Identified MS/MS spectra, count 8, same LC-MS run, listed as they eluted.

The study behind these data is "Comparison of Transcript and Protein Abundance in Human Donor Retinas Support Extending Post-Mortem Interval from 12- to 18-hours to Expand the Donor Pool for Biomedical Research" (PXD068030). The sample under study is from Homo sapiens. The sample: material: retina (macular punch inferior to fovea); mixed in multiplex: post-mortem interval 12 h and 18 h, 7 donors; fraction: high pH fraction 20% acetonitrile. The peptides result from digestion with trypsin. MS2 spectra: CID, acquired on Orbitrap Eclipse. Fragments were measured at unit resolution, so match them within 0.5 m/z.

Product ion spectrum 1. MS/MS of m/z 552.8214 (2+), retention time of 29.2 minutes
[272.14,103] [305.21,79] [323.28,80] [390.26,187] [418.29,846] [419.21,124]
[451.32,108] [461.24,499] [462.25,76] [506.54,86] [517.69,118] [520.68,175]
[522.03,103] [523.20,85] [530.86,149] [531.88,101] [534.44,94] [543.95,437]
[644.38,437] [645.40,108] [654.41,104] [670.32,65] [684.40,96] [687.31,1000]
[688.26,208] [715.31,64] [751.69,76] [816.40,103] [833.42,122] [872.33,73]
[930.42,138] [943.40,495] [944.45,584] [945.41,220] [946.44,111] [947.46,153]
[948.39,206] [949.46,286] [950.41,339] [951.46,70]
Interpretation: [TMTpro]-IPEATNR
Probability correct: 0.95
Theoretical neutral mass: 1103.6260 Da
Bonds covered: 5 of 6
Neutral mass: 1103.628 Da
Ion assignments: 272.14 y2-NH3; 390.26 a1 or y3; 418.29 b1; 419.21 b1 isotope; 461.24 y4; 462.25 y4 isotope; 543.95 parent-H2O 2+; 644.38 b3; 645.40 b3 isotope; 670.32 y6-NH3; 687.31 y6; 688.26 y6 isotope; 715.31 b4; 816.40 b5; 930.42 b6

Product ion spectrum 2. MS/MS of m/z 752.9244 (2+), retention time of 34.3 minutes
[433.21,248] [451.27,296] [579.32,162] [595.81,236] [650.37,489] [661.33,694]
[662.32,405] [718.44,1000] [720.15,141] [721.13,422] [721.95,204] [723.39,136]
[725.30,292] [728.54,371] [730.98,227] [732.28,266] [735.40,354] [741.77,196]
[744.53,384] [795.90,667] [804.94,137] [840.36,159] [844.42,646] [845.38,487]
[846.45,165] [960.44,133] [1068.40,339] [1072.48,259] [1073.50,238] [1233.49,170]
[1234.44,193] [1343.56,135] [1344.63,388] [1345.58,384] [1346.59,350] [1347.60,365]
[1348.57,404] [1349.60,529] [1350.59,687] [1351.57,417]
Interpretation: [TMTpro]-QLDAQQTQLR
Probability correct: 0.90
Theoretical neutral mass: 1503.8330 Da
Bonds covered: 3 of 9
Neutral mass: 1503.834 Da
Ion assignments: 433.21 b1; 661.33 b3; 732.28 b4; 844.42 y7; 1072.48 y9

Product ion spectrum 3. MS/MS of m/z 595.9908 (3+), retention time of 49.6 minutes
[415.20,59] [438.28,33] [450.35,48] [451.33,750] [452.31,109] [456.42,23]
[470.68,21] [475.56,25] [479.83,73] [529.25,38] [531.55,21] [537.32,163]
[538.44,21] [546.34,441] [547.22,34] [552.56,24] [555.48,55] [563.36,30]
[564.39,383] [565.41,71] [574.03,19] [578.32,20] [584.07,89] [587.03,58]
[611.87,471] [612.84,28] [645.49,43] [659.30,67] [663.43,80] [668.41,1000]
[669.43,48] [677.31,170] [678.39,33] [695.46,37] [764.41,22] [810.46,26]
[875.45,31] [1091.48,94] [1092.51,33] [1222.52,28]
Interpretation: [TMTpro]-DQEPTTDMLK[TMTpro]
Probability correct: 0.99
Theoretical neutral mass: 1784.9475 Da
Bonds covered: 6 of 9
Neutral mass: 1784.951 Da
Ion assignments: 438.28 b5 2+; 451.33 y1; 452.31 y1 isotope; 456.42 y5 2+; 479.83 b6-H2O 2+; 537.32 b7-H2O 2+; 546.34 b7 2+ or y2-H2O; 555.48 y7 2+; 564.39 y2; 565.41 y2 isotope; 611.87 b8 2+; 668.41 b9 2+; 677.31 b3; 695.46 y3; 810.46 y4; 875.45 b5; 1091.48 b7; 1092.51 b7 isotope; 1222.52 b8

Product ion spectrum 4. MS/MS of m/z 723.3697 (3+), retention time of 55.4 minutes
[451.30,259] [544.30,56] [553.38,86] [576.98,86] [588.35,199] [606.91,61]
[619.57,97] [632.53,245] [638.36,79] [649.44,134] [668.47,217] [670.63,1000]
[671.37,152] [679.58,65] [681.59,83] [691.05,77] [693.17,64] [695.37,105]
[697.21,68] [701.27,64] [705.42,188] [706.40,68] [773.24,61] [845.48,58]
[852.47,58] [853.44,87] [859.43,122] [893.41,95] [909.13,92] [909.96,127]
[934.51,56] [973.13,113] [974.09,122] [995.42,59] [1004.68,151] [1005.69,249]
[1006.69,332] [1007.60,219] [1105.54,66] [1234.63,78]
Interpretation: [TMTpro]-NTDEEIVEC[Carbamidomethyl]WHK[TMTpro]
Probability correct: 0.99
Theoretical neutral mass: 2167.0865 Da
Bonds covered: 6 of 11
Neutral mass: 2167.087 Da
Ion assignments: 451.30 y1; 553.38 b7 2+; 588.35 y2; 638.36 y7 2+; 859.43 b11 2+; 893.41 b5; 934.51 y4; 1006.69 b6; 1007.60 b6 isotope; 1105.54 b7; 1234.63 b8

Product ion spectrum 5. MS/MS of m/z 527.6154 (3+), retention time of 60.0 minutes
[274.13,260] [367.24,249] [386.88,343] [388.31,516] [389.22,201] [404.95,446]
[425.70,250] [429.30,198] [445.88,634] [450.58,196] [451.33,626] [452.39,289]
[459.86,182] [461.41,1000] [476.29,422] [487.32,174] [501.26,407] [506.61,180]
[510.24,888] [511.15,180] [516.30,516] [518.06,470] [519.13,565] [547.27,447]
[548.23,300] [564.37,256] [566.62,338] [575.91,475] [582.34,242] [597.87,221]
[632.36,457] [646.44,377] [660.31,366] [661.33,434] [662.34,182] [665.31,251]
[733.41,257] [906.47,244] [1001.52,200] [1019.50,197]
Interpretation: [TMTpro]-QLDM[Oxidation]ILDEQR
Probability correct: 0.99
Theoretical neutral mass: 1579.8200 Da
Bonds covered: 3 of 9
Neutral mass: 1579.824 Da
Ion assignments: 461.41 b5 2+; 518.06 b6 2+ or y8 2+; 547.27 y4; 660.31 y5; 661.33 b3; 662.34 b3 isotope

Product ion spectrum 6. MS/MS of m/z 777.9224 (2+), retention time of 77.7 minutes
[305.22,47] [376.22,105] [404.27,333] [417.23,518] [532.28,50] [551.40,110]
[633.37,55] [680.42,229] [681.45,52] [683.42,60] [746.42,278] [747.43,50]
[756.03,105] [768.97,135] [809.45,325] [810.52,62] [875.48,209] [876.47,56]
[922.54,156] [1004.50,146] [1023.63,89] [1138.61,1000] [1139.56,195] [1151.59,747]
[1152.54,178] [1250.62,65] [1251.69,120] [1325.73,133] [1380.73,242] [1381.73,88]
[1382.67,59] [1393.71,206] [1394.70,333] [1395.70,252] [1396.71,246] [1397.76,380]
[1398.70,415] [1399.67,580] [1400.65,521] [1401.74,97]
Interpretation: [TMTpro]-VFEELTDIER
Probability correct: 0.99
Theoretical neutral mass: 1553.8262 Da
Bonds covered: 9 of 9
Neutral mass: 1553.830 Da
Ion assignments: 376.22 a1; 404.27 b1; 417.23 y3; 532.28 y4; 551.40 b2; 633.37 y5; 680.42 b3; 681.45 b3 isotope; 746.42 y6; 747.43 y6 isotope; 768.97 parent-H2O 2+; 809.45 b4; 810.52 b4 isotope; 875.48 y7; 876.47 y7 isotope; 922.54 b5; 1004.50 y8; 1023.63 b6; 1138.61 b7; 1139.56 b7 isotope; 1151.59 y9; 1152.54 y9 isotope; 1251.69 b8; 1380.73 b9; 1381.73 b9 isotope

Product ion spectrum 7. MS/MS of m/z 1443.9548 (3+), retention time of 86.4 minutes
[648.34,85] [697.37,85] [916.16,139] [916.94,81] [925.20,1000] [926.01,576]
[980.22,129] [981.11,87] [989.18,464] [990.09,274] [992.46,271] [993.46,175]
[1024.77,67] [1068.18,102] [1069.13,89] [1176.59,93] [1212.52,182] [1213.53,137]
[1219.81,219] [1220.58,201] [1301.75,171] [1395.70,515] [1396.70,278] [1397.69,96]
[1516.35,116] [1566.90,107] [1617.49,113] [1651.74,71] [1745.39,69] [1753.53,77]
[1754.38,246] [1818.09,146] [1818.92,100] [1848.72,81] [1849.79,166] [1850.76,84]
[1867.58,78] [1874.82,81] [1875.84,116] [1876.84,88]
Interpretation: [Acetyl]-SYTGFVQGSETTLQSTYSDTSAQPTC[Carbamidomethyl]DYGYGTWNSGTNR
Probability correct: 0.90
Theoretical neutral mass: 4328.8353 Da
Bonds covered: 10 of 38
Neutral mass: 4328.843 Da
Ion assignments: 648.34 y6; 697.37 b6; 925.20 y16 2+; 989.18 y17 2+; 992.46 y9; 993.46 y9 isotope; 1024.77 y18 2+; 1068.18 y19 2+; 1212.52 y11; 1213.53 y11 isotope; 1219.81 y22 2+; 1753.53 y32 2+; 1848.72 y16; 1874.82 b17-H2O; 1875.84 b17-NH3; 1876.84 b17-NH3 isotope

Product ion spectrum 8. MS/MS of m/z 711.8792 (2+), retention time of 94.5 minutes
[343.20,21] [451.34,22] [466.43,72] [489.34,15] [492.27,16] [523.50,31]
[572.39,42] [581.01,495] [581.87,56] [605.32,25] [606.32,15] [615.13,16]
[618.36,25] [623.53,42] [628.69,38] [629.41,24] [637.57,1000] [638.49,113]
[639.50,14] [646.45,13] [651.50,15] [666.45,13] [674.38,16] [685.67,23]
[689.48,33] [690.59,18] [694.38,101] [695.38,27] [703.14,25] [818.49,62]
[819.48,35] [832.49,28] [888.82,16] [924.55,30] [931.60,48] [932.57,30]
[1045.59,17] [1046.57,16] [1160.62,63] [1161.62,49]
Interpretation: [TMTpro]-ALEAELNDLM
Probability correct: 0.90
Theoretical neutral mass: 1421.7397 Da
Bonds covered: 7 of 9
Neutral mass: 1421.744 Da
Ion assignments: 489.34 b2; 492.27 y4; 605.32 y5; 618.36 b3; 689.48 b4; 690.59 b4 isotope; 818.49 b5; 819.48 b5 isotope; 931.60 b6; 932.57 b6 isotope; 1045.59 b7; 1160.62 b8; 1161.62 b8 isotope